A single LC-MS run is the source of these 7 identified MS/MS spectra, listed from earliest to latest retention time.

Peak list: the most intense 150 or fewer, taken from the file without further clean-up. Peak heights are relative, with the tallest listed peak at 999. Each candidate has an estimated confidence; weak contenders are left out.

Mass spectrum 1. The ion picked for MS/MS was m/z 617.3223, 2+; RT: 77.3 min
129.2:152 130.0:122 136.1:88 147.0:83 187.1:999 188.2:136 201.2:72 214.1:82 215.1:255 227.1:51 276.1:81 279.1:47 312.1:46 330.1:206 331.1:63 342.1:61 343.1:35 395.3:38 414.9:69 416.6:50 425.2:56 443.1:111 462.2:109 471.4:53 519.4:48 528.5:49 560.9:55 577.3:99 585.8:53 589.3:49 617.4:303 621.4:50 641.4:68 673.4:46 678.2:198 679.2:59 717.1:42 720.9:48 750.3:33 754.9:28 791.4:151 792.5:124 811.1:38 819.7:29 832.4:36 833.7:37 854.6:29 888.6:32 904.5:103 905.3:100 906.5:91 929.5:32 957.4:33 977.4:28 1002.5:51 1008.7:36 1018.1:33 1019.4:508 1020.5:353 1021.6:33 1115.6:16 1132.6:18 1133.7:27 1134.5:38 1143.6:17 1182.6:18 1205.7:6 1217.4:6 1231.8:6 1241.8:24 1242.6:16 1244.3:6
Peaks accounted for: 147.0 = y1 +K, 276.1 = y2 +E, 462.2 = y3 +W, 577.3 = y4 +D, 678.2 = y5 +T, 791.4 = y6 +L, 904.5 = y7 +L, 1019.4 = y8 +D, 215.1 = b2 +TI, 330.1 = b3 +D, 443.1 = b4 +L, 129.2 = y1-H2O, 1002.5 = y8-NH3, 312.1 = b3-H2O, 425.2 = b4-H2O, 187.1 = a2, 679.2 = y5 isotope, 1020.5 = y8 isotope
Peptide: TIDLLTDWEK
Probability correct: 99%
Could also be: none
From protein: Cytoplasmic dynein 1 heavy chain 1 (dync1h1.L, A0A1L8F9X9); Location: 1253-1262; Measured neutral mass: 1232.630 Da

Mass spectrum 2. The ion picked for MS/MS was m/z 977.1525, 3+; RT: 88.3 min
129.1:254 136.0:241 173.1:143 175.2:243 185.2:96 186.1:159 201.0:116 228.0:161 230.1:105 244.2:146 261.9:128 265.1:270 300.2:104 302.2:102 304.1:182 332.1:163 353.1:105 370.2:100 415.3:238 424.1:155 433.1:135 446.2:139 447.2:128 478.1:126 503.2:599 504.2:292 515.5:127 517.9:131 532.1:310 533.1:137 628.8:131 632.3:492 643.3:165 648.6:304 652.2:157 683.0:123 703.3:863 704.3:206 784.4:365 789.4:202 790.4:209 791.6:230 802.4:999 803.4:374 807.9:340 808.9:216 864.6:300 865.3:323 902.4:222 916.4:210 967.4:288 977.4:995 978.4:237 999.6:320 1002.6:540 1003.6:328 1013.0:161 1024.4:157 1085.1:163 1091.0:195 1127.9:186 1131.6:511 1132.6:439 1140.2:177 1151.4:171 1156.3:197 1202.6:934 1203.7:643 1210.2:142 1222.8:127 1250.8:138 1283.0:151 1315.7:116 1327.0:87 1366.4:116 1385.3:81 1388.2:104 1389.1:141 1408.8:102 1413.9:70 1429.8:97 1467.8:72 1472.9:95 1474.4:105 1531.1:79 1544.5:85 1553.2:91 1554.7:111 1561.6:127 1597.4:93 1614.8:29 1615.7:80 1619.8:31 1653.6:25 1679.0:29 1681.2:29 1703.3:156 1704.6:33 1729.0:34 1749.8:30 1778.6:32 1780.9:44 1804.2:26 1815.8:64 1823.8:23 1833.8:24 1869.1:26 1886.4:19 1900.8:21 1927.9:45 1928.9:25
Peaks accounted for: 175.2 = y1 +R, 446.2 = y4 +LAS, 503.2 = y5 +G, 632.3 = y6 +E, 703.3 = y7 +A, 802.4 = y8 +V, 1002.6 = y10 +SL, 1131.6 = y11 +E, 1202.6 = y12 +A, 1315.7 = y13 +I, 1429.8 = y14 +N, 1615.7 = y16 +GE, 902.4 = y18^2 +TS, 1024.4 = y20^2 +KD, 683.0 = y20^3, 1614.8 = b15, 807.9 = b15^2, 864.6 = b16^2 +I, 1927.9 = b18 +AE, 244.2 = y2-H2O, 784.4 = y8-H2O, 1900.8 = y19-H2O, 332.1 = b3-H2O, 433.1 = b4-H2O, 532.1 = b5-H2O, 865.3 = b8-H2O, 1780.9 = b17-H2O, 265.1 = a2, 136.0 = immonium Y, 533.1 = b5-H2O isotope, 704.3 = y7 isotope, 803.4 = y8 isotope, 1003.6 = y10 isotope, 1132.6 = y11 isotope, 1203.7 = y12 isotope, 1928.9 = b18 isotope
Peptide: EYGTVYLGKDTSGENIAESLVAEGLASR
Probability correct: 99%
Could also be: none
Measured neutral mass: 2928.436 Da

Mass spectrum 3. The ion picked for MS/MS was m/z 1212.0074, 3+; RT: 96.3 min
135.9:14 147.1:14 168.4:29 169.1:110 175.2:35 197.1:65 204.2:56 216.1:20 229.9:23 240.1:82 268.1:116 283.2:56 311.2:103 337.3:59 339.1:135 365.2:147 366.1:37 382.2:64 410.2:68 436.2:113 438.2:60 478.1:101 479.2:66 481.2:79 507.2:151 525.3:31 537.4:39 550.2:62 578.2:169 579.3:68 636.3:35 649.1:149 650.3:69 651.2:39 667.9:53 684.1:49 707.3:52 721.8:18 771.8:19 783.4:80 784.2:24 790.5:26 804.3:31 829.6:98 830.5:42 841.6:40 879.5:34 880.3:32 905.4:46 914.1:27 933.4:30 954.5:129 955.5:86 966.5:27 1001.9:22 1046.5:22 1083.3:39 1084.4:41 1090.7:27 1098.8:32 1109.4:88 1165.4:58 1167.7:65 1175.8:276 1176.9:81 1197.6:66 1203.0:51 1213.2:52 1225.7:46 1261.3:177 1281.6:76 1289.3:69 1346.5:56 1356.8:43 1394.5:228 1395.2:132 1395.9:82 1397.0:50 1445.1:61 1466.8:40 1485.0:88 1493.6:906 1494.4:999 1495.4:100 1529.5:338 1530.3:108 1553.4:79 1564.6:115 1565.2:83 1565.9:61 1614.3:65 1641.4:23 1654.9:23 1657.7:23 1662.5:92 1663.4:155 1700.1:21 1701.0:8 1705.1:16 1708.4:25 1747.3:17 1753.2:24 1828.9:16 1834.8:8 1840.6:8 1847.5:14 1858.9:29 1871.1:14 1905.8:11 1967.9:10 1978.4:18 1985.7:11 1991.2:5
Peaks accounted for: 175.2 = y1 +R, 954.5 = y8, 478.1 = y8^2, 1657.7 = y15, 829.6 = y15^2, 1175.8 = y23^2, 1394.5 = y28^2, 1493.6 = y30^2 +PT, 1564.6 = y32^2 +AA, 1614.3 = y33^2 +V, 1662.5 = y34^2 +P, 240.1 = b3 +AAP, 311.2 = b4 +A, 507.2 = b6 +PV, 578.2 = b7 +A, 783.4 = b18^2, 1109.4 = b26^2, 550.2 = a7, 579.3 = b7 isotope, 955.5 = y8 isotope
Peptide: AAPAPVAAPTPAVAVPSPAVAAVPSGVFTDVPISNIRR
Probability correct: 90%
Could also be: none
Measured neutral mass: 3633.000 Da

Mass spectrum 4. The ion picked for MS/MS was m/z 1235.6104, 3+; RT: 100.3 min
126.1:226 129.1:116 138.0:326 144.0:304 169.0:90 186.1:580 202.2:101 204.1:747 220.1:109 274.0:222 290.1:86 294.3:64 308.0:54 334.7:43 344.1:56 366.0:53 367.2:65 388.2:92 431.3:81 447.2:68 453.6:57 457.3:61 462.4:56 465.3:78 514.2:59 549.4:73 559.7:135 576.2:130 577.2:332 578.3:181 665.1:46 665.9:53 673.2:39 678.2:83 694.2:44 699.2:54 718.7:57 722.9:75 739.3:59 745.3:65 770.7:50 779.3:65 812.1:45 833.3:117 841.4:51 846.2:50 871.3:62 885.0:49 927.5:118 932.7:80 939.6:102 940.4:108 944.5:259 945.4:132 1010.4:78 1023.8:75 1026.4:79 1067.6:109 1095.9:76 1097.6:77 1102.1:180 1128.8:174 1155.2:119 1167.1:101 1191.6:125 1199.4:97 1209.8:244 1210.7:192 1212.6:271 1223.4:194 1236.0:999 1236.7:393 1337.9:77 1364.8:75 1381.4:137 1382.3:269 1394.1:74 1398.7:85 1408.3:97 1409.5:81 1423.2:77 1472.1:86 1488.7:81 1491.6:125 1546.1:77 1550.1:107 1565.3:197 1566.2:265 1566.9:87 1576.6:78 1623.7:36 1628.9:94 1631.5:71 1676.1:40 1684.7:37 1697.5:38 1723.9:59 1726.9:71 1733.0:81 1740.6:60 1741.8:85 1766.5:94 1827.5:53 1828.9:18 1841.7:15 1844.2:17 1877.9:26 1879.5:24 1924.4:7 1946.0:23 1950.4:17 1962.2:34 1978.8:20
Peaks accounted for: 294.3 = y2 +FK, 577.2 = y4 +PW, 1010.4 = y8, 1740.6 = y15, 1877.9 = y16 +H, 939.6 = y16^2, 1209.8 = y21^2, 1381.4 = y24^2 +PFV, 576.2 = b5, 673.2 = b6 +P, 944.5 = b9 +ATV, 1191.6 = b22^2, 129.1 = y1-H2O, 927.5 = b9-NH3, 1566.9 = b15-H2O, 1697.5 = b31-H2O^2, 945.4 = b9 isotope
Peptide: KIGYNPATVPFVPISGWHGDNMLEASTNMPWFK
Probability correct: 90%
Could also be: none
Measured neutral mass: 3703.809 Da

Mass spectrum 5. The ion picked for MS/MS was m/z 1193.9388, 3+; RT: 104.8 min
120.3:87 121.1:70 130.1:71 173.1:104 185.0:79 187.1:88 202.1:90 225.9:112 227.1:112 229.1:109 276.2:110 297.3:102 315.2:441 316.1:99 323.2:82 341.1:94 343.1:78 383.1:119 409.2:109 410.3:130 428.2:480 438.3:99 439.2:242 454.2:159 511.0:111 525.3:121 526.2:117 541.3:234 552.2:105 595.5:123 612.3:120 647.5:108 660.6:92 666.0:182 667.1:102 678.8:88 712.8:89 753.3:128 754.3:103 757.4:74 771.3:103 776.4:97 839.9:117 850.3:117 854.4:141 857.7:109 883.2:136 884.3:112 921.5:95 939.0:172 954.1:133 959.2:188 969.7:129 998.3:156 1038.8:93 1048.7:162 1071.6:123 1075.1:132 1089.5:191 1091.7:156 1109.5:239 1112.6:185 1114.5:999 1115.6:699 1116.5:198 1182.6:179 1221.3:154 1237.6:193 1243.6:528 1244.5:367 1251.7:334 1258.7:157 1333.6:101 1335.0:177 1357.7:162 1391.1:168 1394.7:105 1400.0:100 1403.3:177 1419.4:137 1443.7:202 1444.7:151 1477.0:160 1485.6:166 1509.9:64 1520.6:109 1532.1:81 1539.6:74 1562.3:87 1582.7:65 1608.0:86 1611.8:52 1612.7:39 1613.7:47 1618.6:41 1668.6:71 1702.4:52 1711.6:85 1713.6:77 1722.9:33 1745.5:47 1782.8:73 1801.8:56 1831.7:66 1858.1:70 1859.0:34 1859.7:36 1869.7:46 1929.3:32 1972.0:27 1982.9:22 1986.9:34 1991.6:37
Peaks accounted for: 276.2 = y2 +TR, 439.2 = y3 +Y, 753.3 = y6 +SNI, 854.4 = y7 +T, 1114.5 = y9 +PY, 1243.6 = y10 +E, 1443.7 = y12 +SI, 1520.6 = y28^2, 202.1 = b2 +NS, 315.2 = b3 +L, 428.2 = b4 +L, 541.3 = b5 +L, 612.3 = b6 +A, 1109.5 = b11, 1722.9 = b17, 1112.6 = b22^2, 1782.8 = y15-H2O, 185.0 = b2-NH3, 410.3 = b4-H2O, 1562.3 = b30-H2O^2, 1115.6 = y9 isotope, 1244.5 = y10 isotope, 1444.7 = y12 isotope
Peptide: NSLLLAPMPTASTAQILGNNESIEPYTSNIYTR
Probability correct: 99%
Could also be: none
Measured neutral mass: 3578.795 Da

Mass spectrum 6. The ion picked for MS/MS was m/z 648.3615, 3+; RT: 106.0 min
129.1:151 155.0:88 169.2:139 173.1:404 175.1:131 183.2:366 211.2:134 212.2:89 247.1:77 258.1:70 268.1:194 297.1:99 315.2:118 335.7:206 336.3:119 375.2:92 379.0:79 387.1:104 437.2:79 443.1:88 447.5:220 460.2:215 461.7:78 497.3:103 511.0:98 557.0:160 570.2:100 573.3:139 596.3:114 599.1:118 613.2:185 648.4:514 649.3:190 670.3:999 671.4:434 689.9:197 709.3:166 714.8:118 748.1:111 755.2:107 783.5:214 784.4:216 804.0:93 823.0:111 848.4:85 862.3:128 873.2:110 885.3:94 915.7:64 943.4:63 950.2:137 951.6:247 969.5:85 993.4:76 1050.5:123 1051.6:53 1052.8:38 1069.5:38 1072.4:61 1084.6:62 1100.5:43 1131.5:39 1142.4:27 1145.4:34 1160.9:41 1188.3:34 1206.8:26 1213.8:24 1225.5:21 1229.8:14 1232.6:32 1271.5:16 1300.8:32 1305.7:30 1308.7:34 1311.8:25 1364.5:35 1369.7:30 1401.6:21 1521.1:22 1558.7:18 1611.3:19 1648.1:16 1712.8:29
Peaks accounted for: 175.1 = y1 +R, 460.2 = y4 +VSV, 573.3 = y5 +I, 670.3 = y6 +P, 335.7 = y6^2, 783.5 = y7 +L, 497.3 = y9^2 +PL, 1050.5 = y10 +G, 247.1 = b2 +VM(ox), 375.2 = b3 +Q, 950.2 = b8, 885.3 = b16^2, 443.1 = y4-NH3, 1142.4 = b10-H2O, 671.4 = y6 isotope, 1051.6 = y10 isotope
Peptide: VM(ox)QEEIFGPLLPIVSVR
Probability correct: 99%
Could also be: none
Measured neutral mass: 1942.063 Da

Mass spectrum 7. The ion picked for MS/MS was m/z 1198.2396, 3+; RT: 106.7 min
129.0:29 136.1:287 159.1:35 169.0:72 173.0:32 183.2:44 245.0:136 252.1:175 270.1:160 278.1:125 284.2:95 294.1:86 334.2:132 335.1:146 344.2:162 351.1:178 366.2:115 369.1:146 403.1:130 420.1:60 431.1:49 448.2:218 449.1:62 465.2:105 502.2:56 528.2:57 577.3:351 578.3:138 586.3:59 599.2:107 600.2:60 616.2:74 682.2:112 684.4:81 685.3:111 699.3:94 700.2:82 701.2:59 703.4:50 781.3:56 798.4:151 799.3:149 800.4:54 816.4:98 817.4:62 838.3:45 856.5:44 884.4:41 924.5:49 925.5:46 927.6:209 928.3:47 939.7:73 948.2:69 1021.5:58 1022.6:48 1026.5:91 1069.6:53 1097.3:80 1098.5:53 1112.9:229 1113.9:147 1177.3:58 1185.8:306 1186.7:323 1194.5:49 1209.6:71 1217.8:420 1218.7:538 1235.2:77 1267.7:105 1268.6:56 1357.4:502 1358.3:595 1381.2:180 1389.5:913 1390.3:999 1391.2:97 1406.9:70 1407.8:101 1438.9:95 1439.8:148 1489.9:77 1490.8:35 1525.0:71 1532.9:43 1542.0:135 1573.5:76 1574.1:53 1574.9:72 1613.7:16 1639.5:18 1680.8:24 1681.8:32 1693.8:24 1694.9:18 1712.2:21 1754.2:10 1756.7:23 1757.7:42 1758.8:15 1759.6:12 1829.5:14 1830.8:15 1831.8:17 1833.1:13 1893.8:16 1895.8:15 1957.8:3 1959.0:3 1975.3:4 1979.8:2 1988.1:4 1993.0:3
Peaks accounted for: 294.1 = y2 +FK, 577.3 = y4 +PW, 838.3 = y6 +NM(ox), 1026.5 = y8 +ST, 1097.3 = y9 +A, 1756.7 = y15, 1112.9 = y19^2, 1217.8 = y21^2 +PI, 1389.5 = y24^2 +PFV, 1525.0 = y27^2 +ATV, 1573.5 = y28^2 +P, 334.2 = b3 +IGY, 448.2 = b4 +N, 616.2 = b6 +PA, 816.4 = b8 +TV, 1209.6 = y10-NH3, 431.1 = b4-NH3, 528.2 = b5-NH3, 599.2 = b6-NH3, 699.3 = b7-H2O, 798.4 = b8-H2O, 1439.8 = b14-NH3, 1438.9 = y25^2 or b14-H2O, 136.1 = immonium Y, 159.1 = immonium W, 449.1 = b4 isotope, 578.3 = y4 isotope, 817.4 = b8 isotope
Peptide: IGYNPATVPFVPISGWHGDNMLEASTNM(ox)PWFK
Probability correct: 98%
Could also be: none
Measured neutral mass: 3591.697 Da

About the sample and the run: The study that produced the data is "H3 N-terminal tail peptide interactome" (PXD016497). Species of origin: Xenopus laevis. Conditions of this sample: material: egg extract; extract: biotinylated H3.3 N-terminal tail peptide pull-down, streptavidin beads. The peptides come from proteins digested with trypsin. The fragmentation method was HCD, and the measurements were made on Orbitrap Fusion. Low-resolution MS/MS; allow 0.5 m/z on fragment masses.